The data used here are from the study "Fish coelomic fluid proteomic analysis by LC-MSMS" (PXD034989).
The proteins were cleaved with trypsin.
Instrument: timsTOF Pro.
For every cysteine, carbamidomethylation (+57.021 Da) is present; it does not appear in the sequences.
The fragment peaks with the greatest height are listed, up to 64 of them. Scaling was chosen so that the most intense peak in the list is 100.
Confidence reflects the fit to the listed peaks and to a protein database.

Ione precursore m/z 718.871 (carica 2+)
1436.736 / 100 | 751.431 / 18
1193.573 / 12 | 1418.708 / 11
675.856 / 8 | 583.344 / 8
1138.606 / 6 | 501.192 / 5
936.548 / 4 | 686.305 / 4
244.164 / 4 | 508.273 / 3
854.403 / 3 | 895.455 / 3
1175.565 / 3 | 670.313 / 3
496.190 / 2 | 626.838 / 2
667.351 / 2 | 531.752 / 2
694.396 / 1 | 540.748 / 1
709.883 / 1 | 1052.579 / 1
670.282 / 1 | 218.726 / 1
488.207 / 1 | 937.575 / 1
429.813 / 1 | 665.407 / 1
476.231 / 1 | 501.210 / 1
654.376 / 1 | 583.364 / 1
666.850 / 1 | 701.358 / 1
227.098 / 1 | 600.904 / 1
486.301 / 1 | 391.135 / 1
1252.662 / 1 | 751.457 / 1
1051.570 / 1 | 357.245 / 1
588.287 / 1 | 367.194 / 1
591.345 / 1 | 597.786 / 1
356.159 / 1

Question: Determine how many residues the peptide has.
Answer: Residue count: 14.

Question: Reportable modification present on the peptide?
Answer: Modifications to report: none.

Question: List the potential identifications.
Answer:
1. SPNSDGKPAPELPK	confident, 99%

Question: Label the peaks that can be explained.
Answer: 244.164 (y2), 357.245 (y3), 476.231 (b10²⁺), 486.301 (y4), 501.192 (b5), 508.273 (int(PAPEL)), 531.752 (b11-H2O²⁺), 540.748 (b11²⁺), 583.344 (y5), 588.287 (b12-H2O²⁺), 626.838 (y12²⁺), 654.376 (y6), 666.850 (y13-NH3²⁺), 667.351 (y13-NH3²⁺ 13C), 686.305 (b7), 751.431 (y7), 854.403 (b9), 936.548 (y9), 1051.570 (y10), 1052.579 (y10 13C), 1138.606 (y11), 1175.565 (b12-H2O), 1193.573 (b12), 1252.662 (y12), 1436.736 (precursor)

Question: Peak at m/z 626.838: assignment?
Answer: It is y12²⁺ at m/z 626.838: the last 12 residues (NSDGKPAPELPK), charge 2+.

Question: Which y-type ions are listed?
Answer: y2, y3, y4, y5, y6, y7, y9, y10, y11 and y12.

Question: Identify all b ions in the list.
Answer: b5, b7, b9, b10, b11 and b12.